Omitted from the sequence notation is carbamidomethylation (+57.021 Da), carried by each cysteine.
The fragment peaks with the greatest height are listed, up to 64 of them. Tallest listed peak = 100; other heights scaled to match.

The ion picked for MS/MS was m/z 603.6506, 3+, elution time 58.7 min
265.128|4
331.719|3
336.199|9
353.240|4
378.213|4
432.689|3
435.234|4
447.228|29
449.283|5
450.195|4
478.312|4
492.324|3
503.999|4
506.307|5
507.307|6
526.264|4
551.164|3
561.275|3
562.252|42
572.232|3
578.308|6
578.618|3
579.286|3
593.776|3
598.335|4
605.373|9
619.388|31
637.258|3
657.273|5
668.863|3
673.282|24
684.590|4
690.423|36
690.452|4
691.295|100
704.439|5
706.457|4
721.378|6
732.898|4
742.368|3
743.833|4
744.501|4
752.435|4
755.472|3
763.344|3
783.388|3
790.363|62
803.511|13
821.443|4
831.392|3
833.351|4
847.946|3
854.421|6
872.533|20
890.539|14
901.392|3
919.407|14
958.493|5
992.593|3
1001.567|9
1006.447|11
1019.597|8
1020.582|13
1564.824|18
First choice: VVHLGIALSEVEDGSQR [0.99]
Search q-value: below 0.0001
Order not fixed by the main ion series: V1-H3, G14-R17
Labelled peaks:
mz,ion
336.20,b3
447.23,y4
449.28,b4
478.31,a5
506.31,b5
562.25,y5
619.39,b6
673.28,y6-H2O
690.42,b7
691.30,y6
790.36,y7
803.51,b8
872.53,b9-H2O
890.54,b9
901.39,y8-H2O
919.41,y8
1001.57,b10-H2O
1006.45,y9
1019.60,b10

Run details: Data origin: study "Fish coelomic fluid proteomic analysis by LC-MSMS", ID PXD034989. enzyme=trypsin. Instrument | timsTOF Pro.